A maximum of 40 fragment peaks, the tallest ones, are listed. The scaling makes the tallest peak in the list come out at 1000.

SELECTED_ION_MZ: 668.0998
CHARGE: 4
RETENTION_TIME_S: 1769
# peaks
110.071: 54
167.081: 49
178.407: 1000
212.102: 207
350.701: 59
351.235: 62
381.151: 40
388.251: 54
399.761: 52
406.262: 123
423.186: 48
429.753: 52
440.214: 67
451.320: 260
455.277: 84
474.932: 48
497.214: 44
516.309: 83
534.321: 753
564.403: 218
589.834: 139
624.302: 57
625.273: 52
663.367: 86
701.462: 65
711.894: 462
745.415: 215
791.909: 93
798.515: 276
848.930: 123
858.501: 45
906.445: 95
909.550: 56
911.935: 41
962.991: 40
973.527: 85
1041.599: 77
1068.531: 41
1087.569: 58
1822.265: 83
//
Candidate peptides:
#1 [TMTpro]-TQPNLDNC[Carbamidomethyl]PFHDQPHLK[TMTpro] 99%
Calculated mass: 2668.3677 Da
Mass error: +0.9 ppm
Share of listed intensity explained: 74%
Cleavages seen: 14 of 16
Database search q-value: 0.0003
From protein: Cystatin-C (CST3, P01034)
Location: 102-118
Taxon: Homo sapiens
Observed mass: 2668.370 Da
Residues the ladder does not order: P3-N4, D12-Q13
Peak annotations: y1 (451.32), y2 (564.40), y3 (701.46), y3 2+ (351.24), y4 (798.52), y4 2+ (399.76), y6 (1041.60), y7 2+ (589.83), y8 2+ (663.37), y9 2+ (711.89), y9 3+ (474.93), y10 2+ (791.91), y11 2+ (848.93), y12 2+ (906.45), y13 2+ (962.99), y15 2+ (1068.53), b1 (406.26), b2 (534.32), b4 (745.42), b5 (858.50), b6 (973.53), b7 (1087.57), y5-NH3 (909.55), y5-NH3 2+ (455.28), b2-H2O (516.31), internal-PN (212.10), internal-HDQ (381.15), internal-PNLD (440.21), internal-PFHD (497.21), internal-PFHDQ (625.27), Imm-H (110.07)

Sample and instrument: Sampled organism(s): Homo sapiens. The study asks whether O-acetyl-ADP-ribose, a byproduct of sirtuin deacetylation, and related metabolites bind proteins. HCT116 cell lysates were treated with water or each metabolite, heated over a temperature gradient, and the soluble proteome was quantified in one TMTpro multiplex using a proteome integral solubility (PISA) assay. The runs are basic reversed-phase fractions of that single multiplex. The peptides come from proteins digested with trypsin. Run on Orbitrap Fusion Lumos, fragmented with HCD.